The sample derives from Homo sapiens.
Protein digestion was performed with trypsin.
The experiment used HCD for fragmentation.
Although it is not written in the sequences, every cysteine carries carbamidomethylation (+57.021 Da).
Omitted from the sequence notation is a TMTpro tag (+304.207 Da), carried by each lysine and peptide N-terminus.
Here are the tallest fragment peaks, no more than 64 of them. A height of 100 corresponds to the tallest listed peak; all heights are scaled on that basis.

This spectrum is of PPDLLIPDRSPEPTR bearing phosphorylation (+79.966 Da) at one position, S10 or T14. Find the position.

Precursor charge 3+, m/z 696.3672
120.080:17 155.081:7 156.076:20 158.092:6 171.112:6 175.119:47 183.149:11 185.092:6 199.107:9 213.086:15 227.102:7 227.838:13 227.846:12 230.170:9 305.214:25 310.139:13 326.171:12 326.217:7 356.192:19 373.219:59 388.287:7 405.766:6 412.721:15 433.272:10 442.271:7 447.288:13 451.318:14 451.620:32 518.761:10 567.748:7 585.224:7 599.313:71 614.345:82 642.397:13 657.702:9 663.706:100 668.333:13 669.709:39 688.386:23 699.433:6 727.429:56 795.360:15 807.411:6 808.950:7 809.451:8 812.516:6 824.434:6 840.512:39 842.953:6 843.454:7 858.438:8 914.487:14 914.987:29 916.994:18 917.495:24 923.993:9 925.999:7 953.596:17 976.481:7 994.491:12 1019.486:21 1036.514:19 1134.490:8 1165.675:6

Putting the modification on S10 matches y3 at 373.219 and y5 at 599.313; putting it on T14 does not. Site = S10; peptide = PPDLLIPDRS(+79.97)PEPTR.

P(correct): 0.99
Annotated peaks: {"y1-NH3": 158.092, "internal PT-CO": 171.112, "y1": 175.119, "internal PD-CO": 185.092, "internal PT": 199.107, "internal PD": 213.086, "internal PE": 227.102, "whole tag": 305.214, "internal PDL": 326.171, "y3-NH3": 356.192, "y3": 373.219, "y7-H3PO4++": 412.721, "y9-H3PO4++": 518.761, "y9++": 567.748, "y5": 599.313, "b3": 614.345, "p-H3PO4+++": 663.706, "y6-H3PO4": 668.333, "y12-H3PO4++": 688.386, "a4": 699.433, "b4": 727.429, "b12-H3PO4++": 808.950, "b12-H3PO4++ isotope": 809.451, "a5": 812.516, "y7-H3PO4": 824.434, "b5": 840.512, "b6": 953.596, "y9-H3PO4": 1036.514, "y9": 1134.490, "b8": 1165.675}